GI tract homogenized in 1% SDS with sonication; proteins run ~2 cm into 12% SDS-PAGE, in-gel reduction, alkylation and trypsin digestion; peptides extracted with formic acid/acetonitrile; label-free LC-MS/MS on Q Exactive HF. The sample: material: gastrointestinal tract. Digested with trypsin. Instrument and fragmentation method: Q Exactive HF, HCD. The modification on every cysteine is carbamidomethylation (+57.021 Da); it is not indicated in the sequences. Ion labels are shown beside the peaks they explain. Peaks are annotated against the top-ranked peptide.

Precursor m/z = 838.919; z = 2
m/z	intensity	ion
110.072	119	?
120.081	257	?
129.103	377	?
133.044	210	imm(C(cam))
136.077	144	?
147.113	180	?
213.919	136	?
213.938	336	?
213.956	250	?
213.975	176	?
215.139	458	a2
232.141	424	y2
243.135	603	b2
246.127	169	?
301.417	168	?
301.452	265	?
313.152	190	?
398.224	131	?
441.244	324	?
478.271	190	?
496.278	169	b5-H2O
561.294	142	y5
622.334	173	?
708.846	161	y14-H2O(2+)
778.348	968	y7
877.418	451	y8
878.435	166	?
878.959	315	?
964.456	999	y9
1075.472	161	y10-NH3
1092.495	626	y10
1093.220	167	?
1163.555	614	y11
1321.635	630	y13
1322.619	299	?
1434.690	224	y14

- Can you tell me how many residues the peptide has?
  16 residues in total.

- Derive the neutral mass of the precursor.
  Taking the proton mass 1.00728 off the m/z and then multiplying by 2 gives 1675.823 Da.

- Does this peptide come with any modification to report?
  The answer is no.

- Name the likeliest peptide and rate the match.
  EILGTAQSVGCTIDGR
Est. probability: 0.99

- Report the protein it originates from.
  Large ribosomal subunit protein uL11 (rpl12, Q7ZUG1), residues 131 to 146.

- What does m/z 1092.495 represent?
  m/z 1092.495 = y10; the last 10 residues (QSVGCTIDGR), charge 1+.

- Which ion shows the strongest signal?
  Ion: y9. m/z: 964.456. Corresponds to the last 9 residues (SVGCTIDGR), charge 1+.